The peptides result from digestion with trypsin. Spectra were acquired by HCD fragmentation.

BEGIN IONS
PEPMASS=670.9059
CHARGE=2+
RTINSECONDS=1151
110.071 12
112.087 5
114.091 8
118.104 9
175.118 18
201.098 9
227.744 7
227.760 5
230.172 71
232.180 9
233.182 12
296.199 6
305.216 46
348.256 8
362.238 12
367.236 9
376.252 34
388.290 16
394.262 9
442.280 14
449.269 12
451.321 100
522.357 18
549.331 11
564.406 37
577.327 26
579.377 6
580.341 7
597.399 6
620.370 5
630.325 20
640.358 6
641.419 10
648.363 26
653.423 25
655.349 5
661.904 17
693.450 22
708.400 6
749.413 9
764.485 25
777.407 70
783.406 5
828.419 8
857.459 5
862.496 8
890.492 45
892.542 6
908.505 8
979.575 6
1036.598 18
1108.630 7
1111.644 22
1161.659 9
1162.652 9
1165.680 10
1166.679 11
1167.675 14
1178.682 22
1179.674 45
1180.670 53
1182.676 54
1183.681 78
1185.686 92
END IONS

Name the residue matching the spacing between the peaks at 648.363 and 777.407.
The gap is 129.044, which matches glutamate (E), residue mass 129.043.

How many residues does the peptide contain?
It contains 7 residues.

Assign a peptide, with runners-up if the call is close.
(tmtpro)-GSQAELK(tmtpro)
Confidence in the match: 0.99
Competing matches: none

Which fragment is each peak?
305.216 = whole tag, 362.238 = b1, 449.269 = b2, 451.321 = y1, 549.331 = a3, 564.406 = y2, 577.327 = b3, 620.370 = a4, 648.363 = b4, 661.904 = parent-H2O++, 693.450 = y3, 749.413 = a5, 764.485 = y4, 777.407 = b5, 862.496 = a6, 890.492 = b6, 892.542 = y5, 979.575 = y6

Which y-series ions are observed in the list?
y1, y2, y3, y4, y5 and y6.

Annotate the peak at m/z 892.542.
m/z 892.542: y5, the last 5 residues (QAELK), charge 1+.